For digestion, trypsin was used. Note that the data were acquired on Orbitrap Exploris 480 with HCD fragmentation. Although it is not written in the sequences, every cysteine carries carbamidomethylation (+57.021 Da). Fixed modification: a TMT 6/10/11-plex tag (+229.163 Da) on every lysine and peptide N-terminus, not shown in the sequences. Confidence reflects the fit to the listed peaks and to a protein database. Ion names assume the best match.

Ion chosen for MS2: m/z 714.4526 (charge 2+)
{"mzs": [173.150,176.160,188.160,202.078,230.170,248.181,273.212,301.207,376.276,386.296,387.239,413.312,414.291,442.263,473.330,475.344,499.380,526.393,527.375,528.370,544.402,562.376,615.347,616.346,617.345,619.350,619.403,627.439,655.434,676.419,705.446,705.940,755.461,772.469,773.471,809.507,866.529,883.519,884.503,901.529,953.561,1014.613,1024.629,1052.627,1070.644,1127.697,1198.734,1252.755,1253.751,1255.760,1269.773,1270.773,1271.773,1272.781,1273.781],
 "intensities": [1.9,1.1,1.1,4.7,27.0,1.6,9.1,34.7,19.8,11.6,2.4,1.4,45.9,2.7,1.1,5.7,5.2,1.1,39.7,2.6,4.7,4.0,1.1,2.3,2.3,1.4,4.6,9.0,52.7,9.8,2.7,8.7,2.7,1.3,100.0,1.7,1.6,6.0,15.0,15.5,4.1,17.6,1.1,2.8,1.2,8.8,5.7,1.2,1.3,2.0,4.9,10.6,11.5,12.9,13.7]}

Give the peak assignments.
376.276 is y1, 475.344 is y2, 562.376 is y3, 619.403 is y4, 676.419 is y5, 773.471 is y6, 387.239 is y6^2+, 901.529 is y7, 1014.613 is y8, 1127.697 is y9, 301.207 is b1, 414.291 is b2, 527.375 is b3, 655.434 is b4, 809.507 is b6, 866.529 is b7, 953.561 is b8, 1052.627 is b9, 755.461 is y6-H2O, 883.519 is y7-H2O, 884.503 is y7-NH3, 442.263 is y7-H2O^2+, 273.212 is a1, 386.296 is a2, 499.380 is a3, 627.439 is a4, 1024.629 is a9, 705.446 is prec-H2O^2+, 705.940 is prec-NH3^2+, 230.170 is intact tag

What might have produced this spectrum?
AIIQPGGSVK (99%)

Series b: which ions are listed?
b1, b2, b3, b4, b6, b7, b8 and b9.

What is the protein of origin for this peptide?
Bifunctional purine biosynthesis protein PurH (purH, A0AAD0YSB6, Chryseobacterium indologenes), residues 471 to 480; it is shared, with other genes numbering 1.

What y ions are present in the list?
y1, y2, y3, y4, y5, y6, y7, y8 and y9.

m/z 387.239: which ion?
The peak at m/z 387.239 belongs to y6^2+, i.e. the last 6 residues (PGGSVK), charge 2+.